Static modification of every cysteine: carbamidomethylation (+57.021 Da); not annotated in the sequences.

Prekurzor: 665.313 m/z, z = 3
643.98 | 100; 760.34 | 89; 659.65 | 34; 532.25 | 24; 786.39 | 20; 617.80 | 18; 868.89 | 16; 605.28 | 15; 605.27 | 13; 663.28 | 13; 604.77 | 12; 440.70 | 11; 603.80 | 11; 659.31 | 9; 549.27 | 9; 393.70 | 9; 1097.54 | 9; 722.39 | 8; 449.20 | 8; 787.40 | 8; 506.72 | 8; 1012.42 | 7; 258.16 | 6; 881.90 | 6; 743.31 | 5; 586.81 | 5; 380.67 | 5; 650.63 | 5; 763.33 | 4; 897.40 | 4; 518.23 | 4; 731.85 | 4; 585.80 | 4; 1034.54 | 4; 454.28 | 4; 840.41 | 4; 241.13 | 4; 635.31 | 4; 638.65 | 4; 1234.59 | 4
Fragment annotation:
532.25  y6
663.28  y7
760.34  y8
380.67  y8 2+
897.40  y9
449.20  y9 2+
1012.42  y10
506.72  y10 2+
604.77  y12 2+
868.89  y17 2+
258.16  b2
454.28  b4
786.39  b7
393.70  b7 2+
1097.54  b10
549.27  b10 2+
1234.59  b11
617.80  b11 2+
731.85  b13 2+
881.90  b17 2+
743.31  y8-NH3
241.13  b2-NH3
722.39  b7-CH4SO
643.98  parent-CH4SO 3+
659.31  parent-H2O 3+
659.65  parent-NH3 3+
605.27  y12 2+ 13C
Interpretation: TRPVAM[Oxidation]NPVDHPMGGGEGR, probability 99%
Modifications: oxidation on M6
Cleavages seen: 9 of 18
Order taken from the database: T1-R2, P3-V4, A5-N7, P8-V9, G14-E17, G18-R19

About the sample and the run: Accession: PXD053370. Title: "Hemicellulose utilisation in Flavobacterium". The specimen is from Flavobacterium sp. F52. Experimental condition: strain: DSM2064 (UW101); material: whole cells; medium: minimal A medium with xyloglucan. Cleavage enzyme: trypsin. Instrument: Orbitrap Fusion.